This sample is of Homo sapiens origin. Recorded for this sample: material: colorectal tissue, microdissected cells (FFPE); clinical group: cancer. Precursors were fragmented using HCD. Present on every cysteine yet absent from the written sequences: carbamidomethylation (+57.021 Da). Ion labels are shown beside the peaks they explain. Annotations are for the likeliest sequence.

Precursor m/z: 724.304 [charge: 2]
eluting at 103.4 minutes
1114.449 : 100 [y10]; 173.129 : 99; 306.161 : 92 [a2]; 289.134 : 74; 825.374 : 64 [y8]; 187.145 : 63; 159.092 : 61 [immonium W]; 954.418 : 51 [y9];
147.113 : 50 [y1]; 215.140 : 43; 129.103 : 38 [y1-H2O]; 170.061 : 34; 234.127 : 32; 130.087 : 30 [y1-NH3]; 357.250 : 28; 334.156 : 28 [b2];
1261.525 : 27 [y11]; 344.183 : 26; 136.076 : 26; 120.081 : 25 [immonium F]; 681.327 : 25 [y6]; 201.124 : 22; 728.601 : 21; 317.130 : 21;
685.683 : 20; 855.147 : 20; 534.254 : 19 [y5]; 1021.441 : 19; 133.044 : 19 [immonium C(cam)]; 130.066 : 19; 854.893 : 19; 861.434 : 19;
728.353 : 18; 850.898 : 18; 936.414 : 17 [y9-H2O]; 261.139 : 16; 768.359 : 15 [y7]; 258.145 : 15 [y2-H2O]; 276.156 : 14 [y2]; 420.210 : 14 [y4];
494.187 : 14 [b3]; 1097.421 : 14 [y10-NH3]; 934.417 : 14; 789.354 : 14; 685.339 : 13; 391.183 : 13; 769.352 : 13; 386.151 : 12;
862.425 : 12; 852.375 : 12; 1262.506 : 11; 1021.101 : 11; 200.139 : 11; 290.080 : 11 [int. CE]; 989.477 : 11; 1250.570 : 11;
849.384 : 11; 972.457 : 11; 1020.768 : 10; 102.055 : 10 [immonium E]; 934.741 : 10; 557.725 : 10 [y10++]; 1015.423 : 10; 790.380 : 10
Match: WFCEGSFNGSEK (0.99)
PTMs: only the fixed ones; Elemental formula: C64H86N16O21S; Theoretical neutral mass: 1446.5874 Da; Intensity explained: 47%; Bonds covered: 10 of 11